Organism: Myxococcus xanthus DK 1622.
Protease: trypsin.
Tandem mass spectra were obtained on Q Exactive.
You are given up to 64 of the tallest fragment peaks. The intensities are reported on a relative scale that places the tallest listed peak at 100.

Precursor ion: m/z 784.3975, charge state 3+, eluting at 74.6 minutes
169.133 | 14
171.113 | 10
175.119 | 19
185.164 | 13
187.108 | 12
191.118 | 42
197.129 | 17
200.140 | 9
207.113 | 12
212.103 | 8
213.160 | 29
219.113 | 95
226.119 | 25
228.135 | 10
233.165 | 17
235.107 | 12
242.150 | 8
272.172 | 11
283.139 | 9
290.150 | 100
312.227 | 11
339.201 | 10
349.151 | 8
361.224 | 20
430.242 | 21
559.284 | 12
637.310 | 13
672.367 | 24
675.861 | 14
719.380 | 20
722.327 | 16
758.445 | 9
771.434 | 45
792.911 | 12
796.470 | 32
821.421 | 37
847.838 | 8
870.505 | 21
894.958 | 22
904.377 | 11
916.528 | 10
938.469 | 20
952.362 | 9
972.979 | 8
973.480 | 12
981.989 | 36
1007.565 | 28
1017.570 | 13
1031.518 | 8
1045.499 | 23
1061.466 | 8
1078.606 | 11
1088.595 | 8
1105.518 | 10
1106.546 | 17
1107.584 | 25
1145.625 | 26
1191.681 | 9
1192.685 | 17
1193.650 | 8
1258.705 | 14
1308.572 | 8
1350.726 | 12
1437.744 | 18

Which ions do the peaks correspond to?
171.113 -> internal AV | 175.119 -> y1 | 185.164 -> internal VL-28 | 187.108 -> internal VS | 191.118 -> a2 | 207.113 -> y4-17^2 | 213.160 -> internal VL | 219.113 -> b2 | 235.107 -> internal SF | 242.150 -> internal AAV | 272.172 -> y2 | 290.150 -> b3 | 312.227 -> internal VVL | 349.151 -> internal GFSG | 430.242 -> y4 | 559.284 -> y5 | 672.367 -> y6 | 675.861 -> y13^2 | 719.380 -> y14^2 | 771.434 -> y7 | 792.911 -> y15^2 | 821.421 -> y16^2 | 870.505 -> y8 | 894.958 -> y17^2 | 938.469 -> y18^2 | 972.979 -> y19-18^2 | 973.480 -> y19-17^2 | 981.989 -> y19^2 | 1007.565 -> y9 | 1031.518 -> y20^2 | 1078.606 -> y10 | 1437.744 -> y14

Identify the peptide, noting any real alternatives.
  FAAVSSFGFSGTNAHVVLESAPR (prob. 0.99)